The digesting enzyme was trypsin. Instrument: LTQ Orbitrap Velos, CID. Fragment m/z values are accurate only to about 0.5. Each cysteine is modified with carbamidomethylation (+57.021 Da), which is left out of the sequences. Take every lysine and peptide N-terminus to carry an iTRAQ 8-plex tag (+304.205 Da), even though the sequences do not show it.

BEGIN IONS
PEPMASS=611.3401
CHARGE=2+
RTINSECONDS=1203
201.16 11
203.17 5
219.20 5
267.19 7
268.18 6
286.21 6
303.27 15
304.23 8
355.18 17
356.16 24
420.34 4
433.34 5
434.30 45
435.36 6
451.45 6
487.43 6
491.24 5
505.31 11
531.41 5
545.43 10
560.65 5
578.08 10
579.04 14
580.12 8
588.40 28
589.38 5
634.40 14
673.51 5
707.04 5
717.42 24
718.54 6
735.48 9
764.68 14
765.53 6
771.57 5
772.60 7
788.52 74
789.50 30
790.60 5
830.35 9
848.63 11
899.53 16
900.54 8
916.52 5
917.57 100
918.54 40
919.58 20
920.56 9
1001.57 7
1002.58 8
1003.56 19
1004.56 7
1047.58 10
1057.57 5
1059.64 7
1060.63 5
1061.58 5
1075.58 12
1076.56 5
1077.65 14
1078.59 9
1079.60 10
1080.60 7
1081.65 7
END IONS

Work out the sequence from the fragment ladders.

Precursor (2+) at m/z 611.3401: neutral mass 1220.666 Da.

Starting from water plus a proton (19.018), the y series reads from the C-terminus:
y2 303.27: +284.25 = possibly F + H, or H + M(+15.99), or Q + R
y ion 588.40: +285.13 = possibly E + R, or V + W
y ion 717.42: +129.02 = E
y ion 788.52: +71.10 = A
Difference between MH+ and the last y ion: 433.15 = E with the terminal +304.21

For the b series, read from the N-terminus and start from a proton (1.007):
b1 434.30: +433.29 = E with the terminal +304.21
b2 505.31: +71.01 = A
b3 634.40: +129.09 = E
b4 735.48: +101.08 = T
b5 848.63: +113.15 = L/I
b6 919.58: +70.95 = A
b7 1047.58: +128.00 = Q
Between the last b ion and the whole peptide (MH+ - H2O): 156.08 = R

Peptide matched to the spectrum: EAETLAQR, computed mass 1220.667 Da. The masses do not tell L from I, so that choice is not read from the ladders.

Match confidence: confident, 99%
Marked peaks: [(303.27, "y2"), (588.40, "y5"), (717.42, "y6"), (788.52, "y7"), (434.30, "b1"), (505.31, "b2"), (634.40, "b3"), (735.48, "b4"), (848.63, "b5"), (919.58, "b6"), (1047.58, "b7"), (286.21, "y2-NH3"), (356.16, "y3-H2O"), (435.36, "b1 M+1"), (589.38, "y5 M+1"), (718.54, "y6 M+1"), (789.50, "y7 M+1"), (920.56, "b6 M+1")]